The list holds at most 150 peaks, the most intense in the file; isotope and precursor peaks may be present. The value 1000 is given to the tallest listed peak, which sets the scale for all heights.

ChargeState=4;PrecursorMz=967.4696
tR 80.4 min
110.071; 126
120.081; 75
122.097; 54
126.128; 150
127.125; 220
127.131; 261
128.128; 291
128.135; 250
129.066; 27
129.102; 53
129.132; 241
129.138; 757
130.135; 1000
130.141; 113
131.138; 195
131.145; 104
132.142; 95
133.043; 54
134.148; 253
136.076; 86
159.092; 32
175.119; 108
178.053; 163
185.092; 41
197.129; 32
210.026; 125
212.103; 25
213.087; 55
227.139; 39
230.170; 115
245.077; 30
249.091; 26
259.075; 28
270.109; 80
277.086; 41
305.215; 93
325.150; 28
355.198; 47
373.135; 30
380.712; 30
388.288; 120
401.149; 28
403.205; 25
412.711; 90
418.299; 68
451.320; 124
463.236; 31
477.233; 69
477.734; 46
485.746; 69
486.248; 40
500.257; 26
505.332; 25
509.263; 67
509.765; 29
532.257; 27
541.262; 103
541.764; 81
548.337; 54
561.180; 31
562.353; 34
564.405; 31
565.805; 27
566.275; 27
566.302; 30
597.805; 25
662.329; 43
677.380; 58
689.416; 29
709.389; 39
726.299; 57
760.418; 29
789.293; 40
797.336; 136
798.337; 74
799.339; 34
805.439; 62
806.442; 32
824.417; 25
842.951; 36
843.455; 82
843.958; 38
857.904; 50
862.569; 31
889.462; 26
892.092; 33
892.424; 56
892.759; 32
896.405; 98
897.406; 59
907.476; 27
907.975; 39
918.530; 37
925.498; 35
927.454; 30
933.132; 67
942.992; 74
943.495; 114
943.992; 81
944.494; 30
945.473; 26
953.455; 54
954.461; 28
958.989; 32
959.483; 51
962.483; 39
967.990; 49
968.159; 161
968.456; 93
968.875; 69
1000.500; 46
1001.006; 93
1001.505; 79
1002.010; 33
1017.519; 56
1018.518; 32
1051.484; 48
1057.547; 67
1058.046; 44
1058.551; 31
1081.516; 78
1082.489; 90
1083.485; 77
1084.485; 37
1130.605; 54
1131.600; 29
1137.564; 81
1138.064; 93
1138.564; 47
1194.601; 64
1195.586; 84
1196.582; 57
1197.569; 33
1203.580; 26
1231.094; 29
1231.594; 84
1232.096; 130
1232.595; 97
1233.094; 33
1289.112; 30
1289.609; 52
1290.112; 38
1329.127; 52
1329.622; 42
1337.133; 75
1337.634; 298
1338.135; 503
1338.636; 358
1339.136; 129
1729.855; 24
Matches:
* M(ox)EK(tmtpro)DEQIPDGMC(cam)IDAEGK(tmtpro)LWVAC(cam)YNGGR: 0.99
Formula: C152[13C]14H262N40[15N]4O53S4 | Calculated monoisotopic mass: 3865.8393 Da | Matched intensity: 58% | Cleavages seen: 17 of 27 | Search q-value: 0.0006 | Species: Mus musculus | Observed mass: 3865.849 Da | Residues the ladder does not order: M1-E2, P8-D9, G10-I13, G17-L19, C23-Y24, N25-G27
Peaks accounted for:
| m/z | ion |
|---|---|
| 126.128 | reporter ion |
| 127.125 | reporter ion |
| 127.131 | reporter ion |
| 128.128 | reporter ion |
| 128.135 | reporter ion |
| 129.132 | reporter ion |
| 129.138 | reporter ion |
| 130.135 | reporter ion |
| 130.141 | reporter ion |
| 131.138 | reporter ion |
| 131.145 | reporter ion |
| 132.142 | reporter ion |
| 133.043 | C(cam) immonium |
| 134.148 | reporter ion |
| 136.076 | Y immonium |
| 159.092 | W immonium |
| 175.119 | y1+ |
| 213.087 | b2-CH4SO+ |
| 249.091 | a2+ |
| 259.075 | b2-H2O+ |
| 270.109 | internal-PDG |
| 277.086 | b2+ |
| 305.215 | intact tag |
| 355.198 | b3++ |
| 373.135 | internal-DEQ |
| 401.149 | internal-PDGM |
| 403.205 | y4+ |
| 412.711 | b4++ |
| 477.233 | b5++ |
| 477.734 | b5++ isotope |
| 532.257 | b6-H2O++ |
| 541.262 | b6++ |
| 541.764 | b6++ isotope |
| 561.180 | internal-PDGMC(cam) |
| 597.805 | b7++ |
| 677.380 | internal-EK(tmtpro)D |
| 709.389 | b3+ |
| 726.299 | y6+ |
| 760.418 | b4-CH4SO+ |
| 797.336 | y7+ |
| 798.337 | y7+ isotope |
| 799.339 | y7+ 2nd isotope |
| 805.439 | internal-K(tmtpro)DEQ |
| 806.442 | internal-K(tmtpro)DEQ isotope |
| 824.417 | b4+ |
| 842.951 | y12++ |
| 889.462 | b5-CH4SO+ |
| 896.405 | y8+ |
| 897.406 | y8+ isotope |
| 907.476 | y13++ |
| 907.975 | y13++ isotope |
| 942.992 | y14++ |
| 943.495 | y14++ isotope |
| 943.992 | y14++ 2nd isotope |
| 944.494 | y14++ 3rd isotope |
| 953.455 | b5+ |
| 954.461 | b5+ isotope |
| 1000.500 | y15++ |
| 1001.006 | y15++ isotope |
| 1001.505 | y15++ 2nd isotope |
| 1002.010 | y15++ 3rd isotope |
| 1017.519 | b6-CH4SO+ |
| 1018.518 | b6-CH4SO+ isotope |
| 1081.516 | b6+ |
| 1082.489 | y9+ |
| 1083.485 | y9+ isotope |
| 1084.485 | y9+ 2nd isotope |
| 1130.605 | b7-CH4SO+ |
| 1131.600 | b7-CH4SO+ isotope |
| 1194.601 | b7+ |
| 1231.094 | y19++ |
| 1231.594 | b27+++ |
| 1337.133 | y21++ |

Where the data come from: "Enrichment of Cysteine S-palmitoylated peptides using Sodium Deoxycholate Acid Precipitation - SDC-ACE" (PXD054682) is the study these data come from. The study's record names Acyrthosiphon pisum and Mus musculus. Recorded for this sample: material: tissue membrane protein fraction (pooled TMT mix of six tissues); tmt channels: kidney, heart, brain, liver, brown adipose tissue, white adipose tissue (2 replicates each), tissue mixture; extract: SDC-ACE enriched de-palmitoylated peptides; method: TMTpro labelling, high pH RP fractionation, Orbitrap Exploris 480, HCD; fraction: high pH fraction 04. Digested with trypsin. Which fragmentation method? HCD.